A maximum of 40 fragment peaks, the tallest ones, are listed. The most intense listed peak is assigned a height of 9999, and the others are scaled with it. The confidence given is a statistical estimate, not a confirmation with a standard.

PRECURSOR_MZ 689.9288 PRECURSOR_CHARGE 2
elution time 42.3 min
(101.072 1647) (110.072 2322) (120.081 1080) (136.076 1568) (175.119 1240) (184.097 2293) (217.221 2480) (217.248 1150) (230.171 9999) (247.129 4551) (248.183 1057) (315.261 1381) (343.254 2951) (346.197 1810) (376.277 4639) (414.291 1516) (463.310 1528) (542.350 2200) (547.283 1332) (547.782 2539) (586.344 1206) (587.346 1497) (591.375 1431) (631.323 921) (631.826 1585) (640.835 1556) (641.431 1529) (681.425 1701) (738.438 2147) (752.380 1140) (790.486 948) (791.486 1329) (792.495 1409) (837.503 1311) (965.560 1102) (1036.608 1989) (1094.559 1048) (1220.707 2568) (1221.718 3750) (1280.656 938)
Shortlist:
- (tmt)-LAQVFQSK(tmt) (very strong)
Mods: a TMT 6/10/11-plex tag on the N-terminus and a TMT 6/10/11-plex tag on K8
Calculated monoisotopic mass: 1377.8386 Da
Precursor error: +3.2 ppm
Share of listed intensity explained: 47%
Source protein: Adenylate cyclase type 6 (Adcy6, Q03343)
Organism: Rattus norvegicus
Stretches of unproven order: none
Fragment assignments:
| m/z | ion |
|---|---|
| 230.171 | cleaved tag |
| 376.277 | y1 |
| 343.254 | b1 |
| 542.350 | b3 |
| 738.438 | y4 |
| 1036.608 | y7 |
| 681.425 | precursor-NH3^2 |
| 101.072 | imm. Q |
| 641.431 | b4 |
| 463.310 | y2 |
| 414.291 | b2 |
| 591.375 | y3 |
| 315.261 | a1 |
| 837.503 | y5 |
| 965.560 | y6 |
| 120.081 | imm. F |

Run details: Sample origin: Rattus norvegicus. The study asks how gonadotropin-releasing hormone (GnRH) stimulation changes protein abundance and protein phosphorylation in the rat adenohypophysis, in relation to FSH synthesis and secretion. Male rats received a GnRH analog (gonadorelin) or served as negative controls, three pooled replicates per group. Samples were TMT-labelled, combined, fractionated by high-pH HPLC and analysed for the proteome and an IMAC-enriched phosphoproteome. Sample details: material: adenohypophysis; multiplexed conditions: negative control and GnRH (gonadorelin) treated. Cleavage enzyme: trypsin. The spectra come from Q Exactive HF, and fragmentation was by HCD.